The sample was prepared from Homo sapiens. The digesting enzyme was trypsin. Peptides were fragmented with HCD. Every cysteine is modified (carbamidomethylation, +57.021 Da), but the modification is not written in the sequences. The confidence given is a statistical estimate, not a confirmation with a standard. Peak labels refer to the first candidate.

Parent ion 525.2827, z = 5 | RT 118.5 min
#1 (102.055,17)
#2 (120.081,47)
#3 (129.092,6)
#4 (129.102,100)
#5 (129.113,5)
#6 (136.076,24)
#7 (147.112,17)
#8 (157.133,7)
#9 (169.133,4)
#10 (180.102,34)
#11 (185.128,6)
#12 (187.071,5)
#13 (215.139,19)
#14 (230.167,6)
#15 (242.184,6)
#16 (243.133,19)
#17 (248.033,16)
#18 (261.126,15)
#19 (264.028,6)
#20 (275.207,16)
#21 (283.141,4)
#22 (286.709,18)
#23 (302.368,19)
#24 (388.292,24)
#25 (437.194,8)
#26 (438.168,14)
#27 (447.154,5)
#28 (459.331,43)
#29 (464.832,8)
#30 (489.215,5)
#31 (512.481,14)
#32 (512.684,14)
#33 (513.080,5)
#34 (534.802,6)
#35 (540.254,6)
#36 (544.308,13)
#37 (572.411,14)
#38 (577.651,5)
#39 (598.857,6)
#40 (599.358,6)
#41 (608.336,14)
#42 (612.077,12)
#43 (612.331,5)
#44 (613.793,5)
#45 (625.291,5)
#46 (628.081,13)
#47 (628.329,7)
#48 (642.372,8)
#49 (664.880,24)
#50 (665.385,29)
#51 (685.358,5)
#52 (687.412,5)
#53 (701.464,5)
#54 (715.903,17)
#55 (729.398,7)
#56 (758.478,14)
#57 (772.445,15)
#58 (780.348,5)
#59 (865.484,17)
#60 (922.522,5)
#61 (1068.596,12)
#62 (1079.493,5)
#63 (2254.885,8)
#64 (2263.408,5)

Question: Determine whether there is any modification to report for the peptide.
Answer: Yep: oxidation on M2.

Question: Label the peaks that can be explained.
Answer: 147.112 [y1 +K] | 275.207 [y2 +K] | 388.292 [y3 +L] | 459.331 [y4 +A] | 230.167 [y4++] | 572.411 [y5 +L] | 286.709 [y5++] | 701.464 [y6 +E] | 758.478 [y7 +G] | 1068.596 [y9 +FY] | 534.802 [y9++] | 598.857 [y10++ +K] | 642.372 [y11++ +S] | 715.903 [y12++ +F] | 772.445 [y13++ +L] | 865.484 [y15++ +GE] | 261.126 [b2 +LM[Oxidation]] | 780.348 [b6] | 1079.493 [b9 +IGE] | 540.254 [b9++] | 129.102 [y1-H2O] | 512.481 [p-CH4SO^5] | 102.055 [Imm-E] | 120.081 [Imm-F] | 136.076 [Imm-Y] | 512.684 [p-CH4SO^5 M+1] | 599.358 [y10++ M+1]

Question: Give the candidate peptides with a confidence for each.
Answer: LM[Oxidation]DEFKIGELFSKFYGELALKK
Est. probability: 0.99
Alternative assignments: none

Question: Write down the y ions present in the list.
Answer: y1, y2, y3, y4, y5, y6, y7, y9, y10, y11, y12, y13 and y15.

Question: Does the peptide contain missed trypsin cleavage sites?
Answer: After K6, K13 and K21; 3 in total.